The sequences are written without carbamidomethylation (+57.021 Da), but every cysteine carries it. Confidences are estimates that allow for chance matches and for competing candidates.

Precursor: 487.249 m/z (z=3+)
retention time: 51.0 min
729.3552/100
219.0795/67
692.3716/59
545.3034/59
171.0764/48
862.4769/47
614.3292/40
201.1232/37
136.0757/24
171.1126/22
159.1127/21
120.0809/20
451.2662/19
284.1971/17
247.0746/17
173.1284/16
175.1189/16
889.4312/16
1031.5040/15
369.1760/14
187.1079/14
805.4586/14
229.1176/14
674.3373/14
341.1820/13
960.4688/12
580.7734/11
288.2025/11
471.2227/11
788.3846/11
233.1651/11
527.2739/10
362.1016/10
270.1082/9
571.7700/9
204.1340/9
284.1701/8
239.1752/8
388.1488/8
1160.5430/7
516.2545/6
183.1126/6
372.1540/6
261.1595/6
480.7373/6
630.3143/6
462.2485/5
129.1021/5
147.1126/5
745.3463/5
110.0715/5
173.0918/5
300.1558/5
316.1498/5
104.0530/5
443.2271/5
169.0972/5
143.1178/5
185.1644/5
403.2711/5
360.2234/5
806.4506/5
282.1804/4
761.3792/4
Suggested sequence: LSVEAATNFGWHK - almost certain, 99%
Theoretical neutral mass: 1458.7256 Da
Cleavages seen: 10 of 12
Taxon: Synechocystis sp.
Neutral mass: 1458.725 Da
Residues the ladder does not order: L1-S2, G10-W11
Assignments:
m/z 201.1232: b2
m/z 120.0809: imm F
m/z 173.1284: a2
m/z 889.4312: y7
m/z 1031.5040: y9
m/z 674.3373: y5
m/z 960.4688: y8
m/z 580.7734: y10++
m/z 788.3846: y6
m/z 527.2739: y4
m/z 571.7700: y10-H2O++
m/z 284.1701: y2
m/z 1160.5430: y10
m/z 516.2545: y9++
m/z 183.1126: b2-H2O
m/z 480.7373: y8++
m/z 630.3143: y11++
m/z 129.1021: y1-H2O
m/z 147.1126: y1
m/z 110.0715: imm H
m/z 300.1558: int(VEA)
m/z 316.1498: int(SVE)
m/z 282.1804: b3-H2O

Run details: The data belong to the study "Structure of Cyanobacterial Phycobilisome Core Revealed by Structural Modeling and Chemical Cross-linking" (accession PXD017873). Organism(s): Synechocystis sp. PCC 6803 substr. GT-S. Recorded for this sample: treatment: BS3 chemical cross-linking. Cleaved with trypsin. Measurements were performed with Q Exactive HF as the instrument.